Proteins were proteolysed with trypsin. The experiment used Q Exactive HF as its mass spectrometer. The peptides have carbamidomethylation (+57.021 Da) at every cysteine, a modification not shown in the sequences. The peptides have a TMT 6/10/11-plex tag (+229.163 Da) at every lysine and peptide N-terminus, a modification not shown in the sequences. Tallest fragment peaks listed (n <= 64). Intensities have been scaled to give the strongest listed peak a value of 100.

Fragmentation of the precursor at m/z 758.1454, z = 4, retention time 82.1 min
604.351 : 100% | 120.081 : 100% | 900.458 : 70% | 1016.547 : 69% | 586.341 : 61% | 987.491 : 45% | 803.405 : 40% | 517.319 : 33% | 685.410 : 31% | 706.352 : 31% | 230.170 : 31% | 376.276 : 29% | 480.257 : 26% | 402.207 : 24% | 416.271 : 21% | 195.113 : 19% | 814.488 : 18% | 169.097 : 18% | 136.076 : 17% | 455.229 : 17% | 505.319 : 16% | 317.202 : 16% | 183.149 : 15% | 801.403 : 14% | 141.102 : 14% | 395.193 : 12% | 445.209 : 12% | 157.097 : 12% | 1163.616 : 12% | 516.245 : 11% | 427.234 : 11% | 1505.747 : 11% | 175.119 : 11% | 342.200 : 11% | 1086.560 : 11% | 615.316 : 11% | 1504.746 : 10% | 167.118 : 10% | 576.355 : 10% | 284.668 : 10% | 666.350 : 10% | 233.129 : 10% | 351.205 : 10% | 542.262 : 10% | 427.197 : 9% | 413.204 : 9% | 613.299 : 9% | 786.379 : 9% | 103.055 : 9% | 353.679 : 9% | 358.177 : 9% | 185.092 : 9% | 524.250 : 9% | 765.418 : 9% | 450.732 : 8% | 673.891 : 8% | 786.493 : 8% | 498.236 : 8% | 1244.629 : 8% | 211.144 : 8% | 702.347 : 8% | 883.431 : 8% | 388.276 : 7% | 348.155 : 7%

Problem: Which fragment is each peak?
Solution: b4 (604.351), immonium F (120.081), y8 (900.458), b8 (1016.547), b4-H2O (586.341), y9 (987.491), y7 (803.405), b3 (517.319), y6 (706.352), intact tag (230.170), y4 (480.257), y7²⁺ (402.207), b2 (416.271), int(PP) (195.113), b6 (814.488), int(PA) (169.097), immonium Y (136.076), int(PPPY) (455.229), b1 (317.202), int(PI-CO) (183.149), y15²⁺ (801.403), int(PA-CO) (141.102), int(PPEA) (395.193), int(PPYS) (445.209), int(SP-CO) (157.097), b9 (1163.616), int(PPYSA) (516.245), y14 M+1 (1505.747), y1 (175.119), y10 (1086.560), int(PPYSAV) (615.316), y14 (1504.746), int(PP-CO) (167.118), a4 (576.355), int(PPPYS) (542.262), int(PISD) (413.204), int(PPPYSA) (613.299), y7-NH3 (786.379), y6²⁺ (353.679), int(PPY) (358.177), int(SP) (185.092), y8²⁺ (450.732), a6 (786.493), y12 (1244.629), int(PI) (211.144), y8-NH3 (883.431), a2 (388.276), int(PYS) (348.155)

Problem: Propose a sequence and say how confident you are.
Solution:
1. SVTSPISDFPAPPPYSAVSPPPEAFSR - high, 99%

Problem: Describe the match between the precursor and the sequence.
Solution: The theoretical m/z is 758.1419, which gives an error of +4.6 ppm.